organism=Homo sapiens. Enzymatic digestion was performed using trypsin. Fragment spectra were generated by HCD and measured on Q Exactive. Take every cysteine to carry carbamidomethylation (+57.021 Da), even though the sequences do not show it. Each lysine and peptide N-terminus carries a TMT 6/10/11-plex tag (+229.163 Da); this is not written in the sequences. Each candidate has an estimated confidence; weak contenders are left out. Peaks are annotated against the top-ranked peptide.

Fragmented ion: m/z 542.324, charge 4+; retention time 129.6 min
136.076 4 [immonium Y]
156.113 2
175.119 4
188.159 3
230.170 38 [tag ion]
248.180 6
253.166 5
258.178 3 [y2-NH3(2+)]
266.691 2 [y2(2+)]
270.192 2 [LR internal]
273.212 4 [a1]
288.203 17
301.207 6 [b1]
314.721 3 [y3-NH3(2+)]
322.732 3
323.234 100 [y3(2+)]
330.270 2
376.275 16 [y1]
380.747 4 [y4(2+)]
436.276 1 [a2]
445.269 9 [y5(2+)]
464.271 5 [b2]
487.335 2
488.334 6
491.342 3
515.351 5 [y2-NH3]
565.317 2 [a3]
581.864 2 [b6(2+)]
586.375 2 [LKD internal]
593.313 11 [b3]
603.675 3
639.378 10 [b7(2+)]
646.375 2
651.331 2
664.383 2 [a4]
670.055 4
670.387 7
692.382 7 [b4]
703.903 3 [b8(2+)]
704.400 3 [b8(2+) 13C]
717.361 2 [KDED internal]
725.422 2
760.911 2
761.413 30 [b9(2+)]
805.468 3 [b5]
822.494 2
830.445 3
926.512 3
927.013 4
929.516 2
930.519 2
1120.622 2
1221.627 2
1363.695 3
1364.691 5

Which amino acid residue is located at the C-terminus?
Lysine (K).

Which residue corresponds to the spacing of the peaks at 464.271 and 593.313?
The peaks are 129.042 apart, matching glutamate (E) with residue mass 129.043.

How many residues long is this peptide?
Residues: 12.

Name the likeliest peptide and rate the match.
1) AYEVLKDEDLRK (0.99)